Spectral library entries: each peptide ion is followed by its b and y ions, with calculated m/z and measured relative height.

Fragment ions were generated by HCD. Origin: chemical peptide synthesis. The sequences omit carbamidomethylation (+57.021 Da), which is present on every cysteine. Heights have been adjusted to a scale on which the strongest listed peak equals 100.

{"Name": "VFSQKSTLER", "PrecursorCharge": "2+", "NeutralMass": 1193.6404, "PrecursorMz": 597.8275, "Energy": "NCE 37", "msms": [[175.119, 41, "y1"], [247.144, 30, "b2"], [304.162, 8, "y2"], [334.176, 6, "b3"], [367.214, 10, "y6^2"], [417.246, 4, "y3"], [474.759, 28, "y8^2"], [518.293, 18, "y4"], [548.293, 27, "y9^2"], [605.325, 99, "y5"], [733.420, 73, "y6"], [861.479, 28, "y7"], [948.511, 100, "y8"], [1095.579, 11, "y9"]]}

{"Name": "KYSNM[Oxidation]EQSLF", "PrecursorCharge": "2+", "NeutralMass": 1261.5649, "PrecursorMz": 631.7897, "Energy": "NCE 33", "msms": [[166.086, 100, "y1"], [279.170, 30, "y2"], [292.166, 10, "b2"], [320.642, 10, "b5^2"], [379.198, 10, "b3"], [385.163, 17, "b6^2"], [449.192, 7, "b7^2"], [492.708, 29, "b8^2"], [493.241, 12, "b4"], [640.276, 21, "b5"], [769.319, 45, "b6"], [884.382, 2, "y7"], [897.377, 28, "b7"], [984.409, 72, "b8"], [1097.493, 14, "b9"]]}

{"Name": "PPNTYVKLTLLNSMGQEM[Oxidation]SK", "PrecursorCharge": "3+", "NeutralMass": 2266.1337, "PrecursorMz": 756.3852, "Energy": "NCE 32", "msms": [[147.113, 27, "y1"], [234.145, 24, "y2"], [309.156, 12, "b3"], [381.180, 32, "y3"], [410.203, 11, "b4"], [457.261, 21, "b8^2"], [507.785, 18, "b9^2"], [510.223, 21, "y4"], [564.327, 10, "b10^2"], [573.267, 32, "b5"], [620.869, 15, "b11^2"], [638.281, 7, "y5"], [672.335, 100, "b6"], [677.890, 10, "b12^2"], [695.303, 75, "y6"], [721.406, 8, "b13^2"], [800.430, 41, "b7"], [826.343, 39, "y7"], [879.466, 13, "b16^2"], [913.514, 17, "b8"], [1014.562, 9, "b9"], [1027.418, 78, "y9"], [1085.548, 13, "y19^2"], [1140.502, 43, "y10"], [1253.586, 10, "y11"]]}